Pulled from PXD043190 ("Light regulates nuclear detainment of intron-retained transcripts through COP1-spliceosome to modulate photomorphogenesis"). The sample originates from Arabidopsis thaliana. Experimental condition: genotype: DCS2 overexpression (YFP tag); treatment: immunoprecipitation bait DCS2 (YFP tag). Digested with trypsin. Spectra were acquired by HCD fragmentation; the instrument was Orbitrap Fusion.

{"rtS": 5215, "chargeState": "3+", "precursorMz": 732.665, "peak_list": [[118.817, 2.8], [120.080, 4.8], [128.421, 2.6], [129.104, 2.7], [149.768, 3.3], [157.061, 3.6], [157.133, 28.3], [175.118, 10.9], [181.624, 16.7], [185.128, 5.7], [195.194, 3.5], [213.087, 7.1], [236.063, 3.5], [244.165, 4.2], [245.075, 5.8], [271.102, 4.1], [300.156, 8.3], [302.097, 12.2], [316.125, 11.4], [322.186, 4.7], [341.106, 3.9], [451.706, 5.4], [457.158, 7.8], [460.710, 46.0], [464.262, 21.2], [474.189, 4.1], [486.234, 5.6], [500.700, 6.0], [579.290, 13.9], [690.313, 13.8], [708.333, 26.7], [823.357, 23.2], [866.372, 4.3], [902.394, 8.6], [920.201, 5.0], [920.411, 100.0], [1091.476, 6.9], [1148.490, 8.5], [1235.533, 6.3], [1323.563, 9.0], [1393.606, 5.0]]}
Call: AIDEGFGLASSGGNPDEDAAFR
Est. probability: 0.99
Mods: none
Chemical formula: C93H138N26O36
Backbone bonds with an ion: 14 of 21
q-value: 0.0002
Observed mass: 2194.973 Da
Identified fragments:
- 120.080: immonium F
- 157.133: a2
- 175.118: y1
- 185.128: b2
- 213.087: internal PD
- 245.075: internal DE
- 300.156: b3
- 302.097: internal DEG
- 316.125: internal SGGN
- 322.186: y2
- 451.706: y8-H2O^2
- 457.158: internal PDED
- 460.710: y8^2
- 464.262: y4
- 579.290: y5
- 690.313: b7
- 708.333: y6
- 823.357: y7
- 902.394: y8-H2O
- 920.411: y8
- 1091.476: y10
- 1148.490: y11
- 1235.533: y12
- 1393.606: y14